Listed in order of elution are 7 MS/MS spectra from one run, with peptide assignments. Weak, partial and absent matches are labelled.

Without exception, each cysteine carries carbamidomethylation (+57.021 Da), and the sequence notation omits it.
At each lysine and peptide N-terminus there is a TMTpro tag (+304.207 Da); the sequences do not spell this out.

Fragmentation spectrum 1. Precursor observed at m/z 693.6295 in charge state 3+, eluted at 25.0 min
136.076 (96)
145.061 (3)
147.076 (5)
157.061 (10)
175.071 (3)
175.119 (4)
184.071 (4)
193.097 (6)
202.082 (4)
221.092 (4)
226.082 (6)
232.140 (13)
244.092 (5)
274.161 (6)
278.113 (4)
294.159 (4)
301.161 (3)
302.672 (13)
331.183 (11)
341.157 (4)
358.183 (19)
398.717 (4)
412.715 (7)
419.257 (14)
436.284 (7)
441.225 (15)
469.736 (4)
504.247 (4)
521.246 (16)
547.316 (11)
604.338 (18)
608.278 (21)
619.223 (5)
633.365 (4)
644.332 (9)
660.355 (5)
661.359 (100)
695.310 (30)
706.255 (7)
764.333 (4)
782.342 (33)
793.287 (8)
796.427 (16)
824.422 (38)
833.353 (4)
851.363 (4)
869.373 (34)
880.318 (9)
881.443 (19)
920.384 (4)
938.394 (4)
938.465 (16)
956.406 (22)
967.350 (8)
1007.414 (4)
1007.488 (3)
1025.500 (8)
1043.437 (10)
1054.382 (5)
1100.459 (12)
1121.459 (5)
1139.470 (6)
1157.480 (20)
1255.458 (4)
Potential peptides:
#1 NQGGYGGSSSSSSYGS(+79.97)GR (prob. 0.99)
Modified residues: phosphorylation on S16; Monoisotopic mass: 2077.8663 Da; Precursor error: +0.2 ppm; Share of listed intensity explained: 84%; Neutral mass: 2077.867 Da; Residues the ladder does not order: Y14-S16
Labelled peaks:
175.119: y1
232.140: y2
619.223: y5
706.255: y6
793.287: y7
880.318: y8
967.350: y9
1054.382: y10
1255.458: y13
419.257: b1
547.316: b2
604.338: b3
661.359: b4
824.422: b5
881.443: b6
938.465: b7
1025.500: b8
301.161: y3-H3PO4
358.183: y4-H3PO4
521.246: y5-H3PO4
608.278: y6-H3PO4
695.310: y7-H3PO4
782.342: y8-H3PO4
869.373: y9-H3PO4
956.406: y10-H3PO4
1043.437: y11-H3PO4
1100.459: y12-H3PO4
1157.480: y13-H3PO4
644.332: b4-NH3
1007.488: b8-H2O
633.365: a4
796.427: a5
145.061: internal-GS
147.076: internal-SS-CO
157.061: internal-SS-H2O
175.071: internal-SS
184.071: internal-GGS-H2O
193.097: internal-GY-CO
202.082: internal-GGS
221.092: internal-GY
278.113: internal-GGY
136.076: imm(Y)

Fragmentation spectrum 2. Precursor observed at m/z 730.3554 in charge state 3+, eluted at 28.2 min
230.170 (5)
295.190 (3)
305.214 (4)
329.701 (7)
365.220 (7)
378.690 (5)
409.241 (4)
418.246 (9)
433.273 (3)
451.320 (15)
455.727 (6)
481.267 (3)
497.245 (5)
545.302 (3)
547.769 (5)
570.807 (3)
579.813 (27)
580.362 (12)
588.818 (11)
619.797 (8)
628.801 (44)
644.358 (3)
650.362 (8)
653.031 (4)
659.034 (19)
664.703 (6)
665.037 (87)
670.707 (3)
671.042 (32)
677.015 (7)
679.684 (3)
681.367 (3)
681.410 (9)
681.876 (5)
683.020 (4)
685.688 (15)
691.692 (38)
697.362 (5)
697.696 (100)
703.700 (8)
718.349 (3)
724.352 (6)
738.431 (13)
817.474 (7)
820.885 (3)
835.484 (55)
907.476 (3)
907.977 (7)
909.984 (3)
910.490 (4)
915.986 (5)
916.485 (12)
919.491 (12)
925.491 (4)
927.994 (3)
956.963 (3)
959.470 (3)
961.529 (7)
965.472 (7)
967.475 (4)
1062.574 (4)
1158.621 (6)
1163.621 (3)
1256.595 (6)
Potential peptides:
#1 QRS(+79.97)ATTTGS(+79.97)PGTEK (prob. 0.98)
Modified residues: phosphorylation on S3 and phosphorylation on S9; Monoisotopic mass: 2188.0423 Da; Precursor error: +0.9 ppm; Share of listed intensity explained: 46%; Organism: Homo sapiens; Neutral mass: 2188.044 Da; Residues the ladder does not order: A4-S9
Labelled peaks:
451.320: y1
580.362: y2
681.410: y3
738.431: y4
835.484: y5
418.246: y5 2+
433.273: b1
295.190: b2 2+
378.690: b3 2+
817.474: y5-H2O
409.241: y5-H2O 2+
961.529: y7-H3PO4
481.267: y7-H3PO4 2+
1062.574: y8-H3PO4
1163.621: y9-H3PO4
329.701: b3-H3PO4 2+
365.220: b4-H3PO4 2+
455.727: b5-H2O 2+
545.302: b8-H3PO4 2+
1256.595: b9-H3PO4
628.801: b9-H3PO4 2+
820.885: b13-H3PO4 2+
697.696: precursor-H3PO4 3+
724.352: precursor-H2O 3+
305.214: tag ion

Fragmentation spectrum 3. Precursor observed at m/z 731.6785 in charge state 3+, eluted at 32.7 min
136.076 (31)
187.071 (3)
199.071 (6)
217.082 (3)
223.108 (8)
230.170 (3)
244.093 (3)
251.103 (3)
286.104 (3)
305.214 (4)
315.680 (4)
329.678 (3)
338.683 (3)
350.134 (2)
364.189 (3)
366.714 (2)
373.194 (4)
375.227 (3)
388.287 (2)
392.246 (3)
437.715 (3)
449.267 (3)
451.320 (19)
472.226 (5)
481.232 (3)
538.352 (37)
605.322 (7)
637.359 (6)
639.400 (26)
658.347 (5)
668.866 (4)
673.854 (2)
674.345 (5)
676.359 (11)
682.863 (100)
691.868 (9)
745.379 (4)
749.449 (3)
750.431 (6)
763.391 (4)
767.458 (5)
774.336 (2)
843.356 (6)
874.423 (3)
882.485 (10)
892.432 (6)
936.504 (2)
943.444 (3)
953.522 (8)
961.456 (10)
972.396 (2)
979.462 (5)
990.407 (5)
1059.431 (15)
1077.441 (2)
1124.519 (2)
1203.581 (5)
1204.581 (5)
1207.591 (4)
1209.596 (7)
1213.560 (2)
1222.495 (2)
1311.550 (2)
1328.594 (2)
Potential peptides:
#1 SGS(+79.97)SASESYADQTSK (prob. 0.50)
#2 SGSS(+79.97)ASESYADQTSK (prob. 0.45)
Organism: Homo sapiens; Neutral mass: 2192.014 Da
Labelled peaks (top candidate):
451.320: y1
538.352: y2
639.400: y3
767.458: y4
882.485: y5
953.522: y6
392.246: b1
449.267: b2
774.336: b5
990.407: b7
1077.441: b8
1311.550: b10
749.449: y4-H2O
750.431: y4-NH3
375.227: y4-H2O 2+
936.504: y6-NH3
605.322: b4-H3PO4
676.359: b5-H3PO4
763.391: b6-H3PO4
843.356: b6-H2O
892.432: b7-H3PO4
972.396: b7-H2O
979.462: b8-H3PO4
1059.431: b8-H2O
1222.495: b9-H2O
1213.560: b10-H3PO4
1328.594: b11-H3PO4
187.071: internal-AD
199.071: internal-SE-H2O
217.082: internal-SE
223.108: internal-SY-CO
244.093: internal-DQ
251.103: internal-SY
350.134: internal-YAD
136.076: imm(Y)
305.214: tag ion

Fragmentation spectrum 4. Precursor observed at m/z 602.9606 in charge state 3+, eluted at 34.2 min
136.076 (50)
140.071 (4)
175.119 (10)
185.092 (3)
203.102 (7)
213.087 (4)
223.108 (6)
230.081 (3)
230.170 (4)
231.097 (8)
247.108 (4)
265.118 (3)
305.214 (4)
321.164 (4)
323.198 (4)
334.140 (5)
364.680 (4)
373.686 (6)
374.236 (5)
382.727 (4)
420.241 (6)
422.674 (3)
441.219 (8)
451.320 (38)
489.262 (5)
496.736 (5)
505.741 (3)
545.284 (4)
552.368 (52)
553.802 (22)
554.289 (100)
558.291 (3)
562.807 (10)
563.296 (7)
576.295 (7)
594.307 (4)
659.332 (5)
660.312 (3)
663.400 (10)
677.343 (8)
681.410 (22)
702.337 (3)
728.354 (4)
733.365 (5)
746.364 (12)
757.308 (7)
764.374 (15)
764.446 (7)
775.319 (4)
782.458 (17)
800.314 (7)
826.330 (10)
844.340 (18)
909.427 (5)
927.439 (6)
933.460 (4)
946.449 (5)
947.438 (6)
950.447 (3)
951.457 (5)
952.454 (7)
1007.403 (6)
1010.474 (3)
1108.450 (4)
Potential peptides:
#1 DS(+79.97)STSYTETK (prob. 0.60)
#2 DSST(+79.97)SYTETK (prob. 0.25)
#3 DSS(+79.97)TSYTETK (prob. 0.10)
Organism: Homo sapiens; Neutral mass: 1805.860 Da
Labelled peaks (top candidate):
451.320: y1
552.368: y2
681.410: y3
782.458: y4
420.241: b1
775.319: b4
663.400: y3-H2O
764.446: y4-H2O
382.727: y4-H2O 2+
489.262: b2-H3PO4
576.295: b3-H3PO4
677.343: b4-H3PO4
757.308: b4-H2O
764.374: b5-H3PO4
844.340: b5-H2O
927.439: b6-H3PO4
1007.403: b6-H2O
1108.450: b7-H2O
203.102: internal-TE-CO
213.087: internal-TE-H2O
231.097: internal-TE
247.108: internal-YT-H2O
265.118: internal-YT
136.076: imm(Y)
305.214: tag ion

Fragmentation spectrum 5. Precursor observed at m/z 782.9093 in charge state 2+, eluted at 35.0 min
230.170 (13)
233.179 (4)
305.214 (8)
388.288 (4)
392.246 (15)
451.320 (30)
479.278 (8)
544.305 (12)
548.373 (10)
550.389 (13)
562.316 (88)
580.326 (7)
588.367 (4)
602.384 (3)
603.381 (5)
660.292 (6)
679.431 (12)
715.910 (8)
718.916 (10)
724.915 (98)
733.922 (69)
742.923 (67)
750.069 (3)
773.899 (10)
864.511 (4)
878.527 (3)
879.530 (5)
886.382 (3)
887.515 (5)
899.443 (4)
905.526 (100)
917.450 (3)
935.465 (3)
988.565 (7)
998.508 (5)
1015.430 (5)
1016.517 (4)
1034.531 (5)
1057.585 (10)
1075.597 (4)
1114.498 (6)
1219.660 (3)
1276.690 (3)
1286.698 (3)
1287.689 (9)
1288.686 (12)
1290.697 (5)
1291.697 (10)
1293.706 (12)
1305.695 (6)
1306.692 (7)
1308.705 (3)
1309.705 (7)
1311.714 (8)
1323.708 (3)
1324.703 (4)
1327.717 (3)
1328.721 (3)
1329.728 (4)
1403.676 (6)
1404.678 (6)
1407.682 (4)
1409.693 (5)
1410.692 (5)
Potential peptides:
#1 SST(+79.97)PEEVK (prob. 0.99)
Modified residues: phosphorylation on T3; Monoisotopic mass: 1563.8042 Da; Precursor error: -0.1 ppm; Share of listed intensity explained: 48%; Organism: Homo sapiens; Neutral mass: 1563.804 Da; Residues the ladder does not order: P4-E5
Labelled peaks:
451.320: y1
550.389: y2
679.431: y3
905.526: y5
392.246: b1
479.278: b2
660.292: b3
886.382: b5
1015.430: b6
1114.498: b7
887.515: y5-H2O
988.565: y6-H3PO4
1075.597: y7-H3PO4
562.316: b3-H3PO4
917.450: b6-H3PO4
1016.517: b7-H3PO4
733.922: precursor-H3PO4 2+
773.899: precursor-H2O 2+
305.214: tag ion

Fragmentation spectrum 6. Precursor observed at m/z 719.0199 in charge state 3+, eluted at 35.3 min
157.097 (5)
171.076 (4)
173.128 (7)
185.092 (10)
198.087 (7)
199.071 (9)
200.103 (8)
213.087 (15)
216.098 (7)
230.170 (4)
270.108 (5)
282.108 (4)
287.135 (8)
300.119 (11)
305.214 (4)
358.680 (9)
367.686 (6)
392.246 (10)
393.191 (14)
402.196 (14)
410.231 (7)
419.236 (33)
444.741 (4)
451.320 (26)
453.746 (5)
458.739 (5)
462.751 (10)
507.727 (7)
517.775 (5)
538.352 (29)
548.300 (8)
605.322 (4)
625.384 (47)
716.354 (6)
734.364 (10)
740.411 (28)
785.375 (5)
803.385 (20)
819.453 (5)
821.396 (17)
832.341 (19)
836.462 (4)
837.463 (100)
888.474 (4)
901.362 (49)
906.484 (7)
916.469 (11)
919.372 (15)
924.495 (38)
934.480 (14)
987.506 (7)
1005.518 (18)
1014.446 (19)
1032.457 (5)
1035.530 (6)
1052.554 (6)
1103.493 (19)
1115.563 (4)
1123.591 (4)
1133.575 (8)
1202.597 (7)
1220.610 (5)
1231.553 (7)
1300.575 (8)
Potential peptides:
#1 SSS(+79.97)GESLAQSPDSSK (prob. 0.50)
#2 SS(+79.97)SGESLAQSPDSSK (prob. 0.45)
Organism: Homo sapiens; Neutral mass: 2154.038 Da
Labelled peaks (top candidate):
451.320: y1
538.352: y2
625.384: y3
740.411: y4
837.463: y5
419.236: y5 2+
924.495: y6
462.751: y6 2+
1052.554: y7
1123.591: y8
392.246: b1
832.341: b5
919.372: b6
1032.457: b7
1103.493: b8
1231.553: b9
819.453: y5-H2O
410.231: y5-H2O 2+
906.484: y6-H2O
453.746: y6-H2O 2+
1035.530: y7-NH3
517.775: y7-H2O 2+
548.300: b3-H3PO4
605.322: b4-H3PO4
734.364: b5-H3PO4
821.396: b6-H3PO4
901.362: b6-H2O
934.480: b7-H3PO4
1014.446: b7-H2O
1005.518: b8-H3PO4
1133.575: b9-H3PO4
1220.610: b10-H3PO4
1300.575: b10-H2O
157.097: internal-SP-CO
185.092: internal-SP
198.087: internal-QS-H2O
200.103: internal-AQ
213.087: internal-PD
216.098: internal-QS
282.108: internal-SPD-H2O
287.135: internal-AQS
300.119: internal-SPD
305.214: tag ion

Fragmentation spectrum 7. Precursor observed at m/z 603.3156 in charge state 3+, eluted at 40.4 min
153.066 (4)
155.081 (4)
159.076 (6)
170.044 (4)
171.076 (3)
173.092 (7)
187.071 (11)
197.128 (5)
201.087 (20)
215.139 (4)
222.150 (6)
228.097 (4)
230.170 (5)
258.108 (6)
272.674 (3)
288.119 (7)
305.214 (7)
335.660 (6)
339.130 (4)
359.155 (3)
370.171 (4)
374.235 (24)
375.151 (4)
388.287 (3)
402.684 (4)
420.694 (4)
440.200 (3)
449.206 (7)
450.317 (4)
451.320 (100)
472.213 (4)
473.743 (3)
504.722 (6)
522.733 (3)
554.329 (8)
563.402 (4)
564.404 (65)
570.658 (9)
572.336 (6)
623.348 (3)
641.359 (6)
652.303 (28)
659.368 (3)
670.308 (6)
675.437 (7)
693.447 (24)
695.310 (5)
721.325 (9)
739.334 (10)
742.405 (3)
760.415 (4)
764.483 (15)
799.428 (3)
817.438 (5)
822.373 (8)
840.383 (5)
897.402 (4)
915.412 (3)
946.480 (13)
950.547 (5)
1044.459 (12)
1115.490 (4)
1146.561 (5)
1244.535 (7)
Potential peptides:
#1 S(+79.97)PTSTGEAELK (prob. 0.99)
Modified residues: phosphorylation on S1; Monoisotopic mass: 1806.9262 Da; Precursor error: -0.7 ppm; Share of listed intensity explained: 75%; Organism: Homo sapiens; Neutral mass: 1806.925 Da; Residues the ladder does not order: P2-T3, S4-T5
Labelled peaks:
451.320: y1
564.404: y2
693.447: y3
764.483: y4
950.547: y6
472.213: b1
670.308: b3
915.412: b6
1044.459: b7
1115.490: b8
1244.535: b9
675.437: y3-H2O
374.235: y4-NH3 2+
572.336: b3-H3PO4
652.303: b3-H2O
659.368: b4-H3PO4
739.334: b4-H2O
760.415: b5-H3PO4
840.383: b5-H2O
817.438: b6-H3PO4
897.402: b6-H2O
946.480: b7-H3PO4
1146.561: b9-H3PO4
570.658: precursor-H3PO4 3+
159.076: internal-TG
173.092: internal-EA-CO
187.071: internal-GE
201.087: internal-EA
258.108: internal-GEA
288.119: internal-TGE
359.155: internal-TGEA
375.151: internal-STGE
305.214: tag ion

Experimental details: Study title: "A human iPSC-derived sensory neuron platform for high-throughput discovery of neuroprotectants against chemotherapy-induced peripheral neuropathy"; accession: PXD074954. Biological source: Homo sapiens. Digestion protease: trypsin. Spectra from Orbitrap Ascend, fragmentation method HCD.